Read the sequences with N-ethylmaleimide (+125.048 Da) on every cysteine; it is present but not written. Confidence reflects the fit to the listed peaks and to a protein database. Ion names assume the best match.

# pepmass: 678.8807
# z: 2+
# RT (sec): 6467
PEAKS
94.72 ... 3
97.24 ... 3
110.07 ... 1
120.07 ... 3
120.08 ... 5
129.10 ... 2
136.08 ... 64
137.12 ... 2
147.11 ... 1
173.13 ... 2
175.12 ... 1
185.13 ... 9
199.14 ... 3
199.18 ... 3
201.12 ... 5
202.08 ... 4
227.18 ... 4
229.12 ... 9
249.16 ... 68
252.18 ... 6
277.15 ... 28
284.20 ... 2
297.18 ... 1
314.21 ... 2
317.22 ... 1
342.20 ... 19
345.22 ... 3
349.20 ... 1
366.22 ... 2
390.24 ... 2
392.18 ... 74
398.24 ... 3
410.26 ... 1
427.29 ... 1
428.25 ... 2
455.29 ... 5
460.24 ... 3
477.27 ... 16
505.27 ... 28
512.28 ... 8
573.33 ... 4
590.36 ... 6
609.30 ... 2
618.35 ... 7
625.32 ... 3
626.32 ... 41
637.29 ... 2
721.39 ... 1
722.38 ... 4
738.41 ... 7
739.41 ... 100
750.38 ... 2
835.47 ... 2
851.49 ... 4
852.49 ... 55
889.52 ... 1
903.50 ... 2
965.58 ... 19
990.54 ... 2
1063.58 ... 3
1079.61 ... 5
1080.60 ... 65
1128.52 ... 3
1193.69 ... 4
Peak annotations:
- 136.08: imm Y
- 185.13: y1
- 199.18: internal LI-28
- 201.12: internal LD-28
- 227.18: internal LI
- 229.12: internal LD
- 249.16: a2
- 277.15: b2
- 284.20: y2
- 342.20: internal LDL
- 392.18: b3
- 398.24: y3
- 455.29: internal LDLI
- 477.27: a4
- 505.27: b4
- 512.28: y4
- 590.36: a5
- 609.30: y5-17
- 618.35: b5
- 626.32: y5
- 722.38: y6-17
- 739.41: y6
- 835.47: y7-17
- 852.49: y7
- 965.58: y8
- 1063.58: y9-17
- 1080.60: y9
- 1193.69: y10
Peptide call: YLDLILNNNVR[+10.0083] (confidence 99%)
Molecular formula: C54[13C]6H99N13[15N]4O18; Theoretical neutral mass: 1355.7437 Da; Precursor mass error: +2.3 ppm; Explained intensity: 88%; Backbone bonds with an ion: 10 of 10; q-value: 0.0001; Observed mass: 1355.747 Da; Residues whose order the peaks leave open: none

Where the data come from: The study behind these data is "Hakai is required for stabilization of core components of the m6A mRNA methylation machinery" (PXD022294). The sample was taken from Drosophila melanogaster. The proteins underwent trypsin digestion. Note that the data were acquired on Q Exactive Plus with HCD fragmentation.